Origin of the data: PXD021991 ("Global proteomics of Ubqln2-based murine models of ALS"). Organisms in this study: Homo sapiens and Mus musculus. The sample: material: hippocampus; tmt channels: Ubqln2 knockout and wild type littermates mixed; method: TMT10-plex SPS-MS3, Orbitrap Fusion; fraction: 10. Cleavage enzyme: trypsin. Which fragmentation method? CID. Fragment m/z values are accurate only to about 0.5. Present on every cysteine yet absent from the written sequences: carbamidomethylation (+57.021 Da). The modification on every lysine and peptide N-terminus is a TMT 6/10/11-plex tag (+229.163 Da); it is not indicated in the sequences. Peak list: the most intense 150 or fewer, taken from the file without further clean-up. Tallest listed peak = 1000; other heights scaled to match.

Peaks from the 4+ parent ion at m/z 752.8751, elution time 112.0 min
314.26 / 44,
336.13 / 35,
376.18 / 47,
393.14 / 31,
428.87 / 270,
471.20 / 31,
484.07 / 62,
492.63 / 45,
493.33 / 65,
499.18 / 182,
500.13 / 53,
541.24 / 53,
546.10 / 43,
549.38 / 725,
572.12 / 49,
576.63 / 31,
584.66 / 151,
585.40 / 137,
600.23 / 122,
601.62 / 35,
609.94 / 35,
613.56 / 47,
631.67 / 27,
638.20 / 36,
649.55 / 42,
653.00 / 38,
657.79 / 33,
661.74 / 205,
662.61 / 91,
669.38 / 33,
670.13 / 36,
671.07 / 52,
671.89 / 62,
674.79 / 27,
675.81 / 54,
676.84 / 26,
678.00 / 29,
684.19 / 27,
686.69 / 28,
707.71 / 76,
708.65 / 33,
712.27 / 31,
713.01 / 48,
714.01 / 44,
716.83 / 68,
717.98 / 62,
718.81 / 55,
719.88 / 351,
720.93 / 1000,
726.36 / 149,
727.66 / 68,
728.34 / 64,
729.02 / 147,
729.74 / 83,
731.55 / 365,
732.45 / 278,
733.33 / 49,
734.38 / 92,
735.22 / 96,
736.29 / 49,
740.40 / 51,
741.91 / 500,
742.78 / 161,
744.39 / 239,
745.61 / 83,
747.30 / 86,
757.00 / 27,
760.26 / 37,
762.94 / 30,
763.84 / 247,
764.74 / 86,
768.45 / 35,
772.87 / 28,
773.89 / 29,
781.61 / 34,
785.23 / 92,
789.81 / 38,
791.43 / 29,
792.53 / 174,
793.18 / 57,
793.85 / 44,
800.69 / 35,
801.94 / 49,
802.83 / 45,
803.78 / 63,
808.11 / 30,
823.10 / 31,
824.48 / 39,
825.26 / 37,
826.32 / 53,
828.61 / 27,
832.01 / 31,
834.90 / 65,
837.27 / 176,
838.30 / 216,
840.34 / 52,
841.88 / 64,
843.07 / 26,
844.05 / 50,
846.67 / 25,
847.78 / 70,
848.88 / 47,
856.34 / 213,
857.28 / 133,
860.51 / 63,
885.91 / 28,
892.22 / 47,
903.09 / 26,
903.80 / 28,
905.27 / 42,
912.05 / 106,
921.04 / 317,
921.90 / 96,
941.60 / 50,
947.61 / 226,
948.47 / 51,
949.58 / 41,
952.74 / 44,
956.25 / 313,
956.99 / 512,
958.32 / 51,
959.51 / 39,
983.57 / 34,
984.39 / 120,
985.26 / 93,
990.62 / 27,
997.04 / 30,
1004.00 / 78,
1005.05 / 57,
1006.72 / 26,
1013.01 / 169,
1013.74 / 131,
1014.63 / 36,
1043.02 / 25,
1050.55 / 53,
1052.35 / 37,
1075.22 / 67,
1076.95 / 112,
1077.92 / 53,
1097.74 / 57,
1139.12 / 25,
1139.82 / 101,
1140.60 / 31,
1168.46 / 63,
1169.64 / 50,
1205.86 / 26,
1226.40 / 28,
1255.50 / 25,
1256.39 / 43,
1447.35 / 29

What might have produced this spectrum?
LQEANAQLAEQTCPHDLEMTPVQR
Posterior probability: 0.99

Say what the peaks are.
b6++ (428.87), b2 (471.20), y4 (499.18), y4 13C (500.13), b8++ (549.38), y5 or b3 (600.23), y11++ (661.74), y6 (731.55), y12++ (741.91), b12++ (763.84), b5 (785.23), y13++ (792.53), b6-H2O (838.30), b6 or y14++ (856.34), y15-H2O++ (912.05), y15++ (921.04), y16++ (956.25), b7 (984.39), b7 13C (985.26), y17++ (1013.01), y18++ (1076.95), b18++ (1139.82)